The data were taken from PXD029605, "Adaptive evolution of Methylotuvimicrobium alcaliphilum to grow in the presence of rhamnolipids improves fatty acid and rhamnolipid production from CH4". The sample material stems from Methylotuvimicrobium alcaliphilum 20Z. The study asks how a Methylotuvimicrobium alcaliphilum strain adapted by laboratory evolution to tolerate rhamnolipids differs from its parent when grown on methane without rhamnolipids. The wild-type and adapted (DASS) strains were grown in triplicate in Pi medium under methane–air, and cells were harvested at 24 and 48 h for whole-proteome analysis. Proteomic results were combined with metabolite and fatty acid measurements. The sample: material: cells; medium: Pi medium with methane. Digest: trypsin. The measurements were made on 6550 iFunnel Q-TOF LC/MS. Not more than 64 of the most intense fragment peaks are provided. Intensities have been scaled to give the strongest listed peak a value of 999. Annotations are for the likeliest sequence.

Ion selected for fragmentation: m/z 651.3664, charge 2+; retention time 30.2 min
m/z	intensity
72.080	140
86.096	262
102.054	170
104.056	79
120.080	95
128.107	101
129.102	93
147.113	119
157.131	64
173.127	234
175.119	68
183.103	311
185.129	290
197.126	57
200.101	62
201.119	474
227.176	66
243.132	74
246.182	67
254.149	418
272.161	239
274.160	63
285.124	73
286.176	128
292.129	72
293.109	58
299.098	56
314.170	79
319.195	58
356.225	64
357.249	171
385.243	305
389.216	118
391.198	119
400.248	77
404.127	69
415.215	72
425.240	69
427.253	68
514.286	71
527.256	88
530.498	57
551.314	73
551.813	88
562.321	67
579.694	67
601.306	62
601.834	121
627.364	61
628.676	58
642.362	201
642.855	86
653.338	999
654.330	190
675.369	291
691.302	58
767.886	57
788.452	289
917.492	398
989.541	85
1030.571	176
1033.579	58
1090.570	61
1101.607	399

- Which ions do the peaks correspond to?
  y1: 147.113
y3: 319.195
y6: 675.369
y7: 788.452
y8: 917.492
y9: 1030.571
y10: 1101.607
y10++: 551.314
y11++: 601.834
b3: 272.161
b4: 385.243
b5: 514.286
b6: 627.364
y1-H2O: 129.102
b3-H2O: 254.149
a2: 173.127
a4: 357.249
precursor-H2O++: 642.362
precursor-NH3++: 642.855
AL-CO internal: 157.131
AL internal: 185.129
LE internal: 243.132
TAL internal: 286.176
ALE internal: 314.170
TALE internal: 415.215
ALEI internal: 427.253
V immonium: 72.080
L/I immonium: 86.096
E immonium: 102.054
y10++ M+1: 551.813

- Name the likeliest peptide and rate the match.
  VTALEINELATK
Probability: 0.99
Close rivals: n/a

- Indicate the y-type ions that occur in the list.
  y1, y3, y6, y7, y8, y9, y10 and y11.

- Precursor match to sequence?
  That is an error of -4.3 ppm, since the calculated m/z is 651.3692.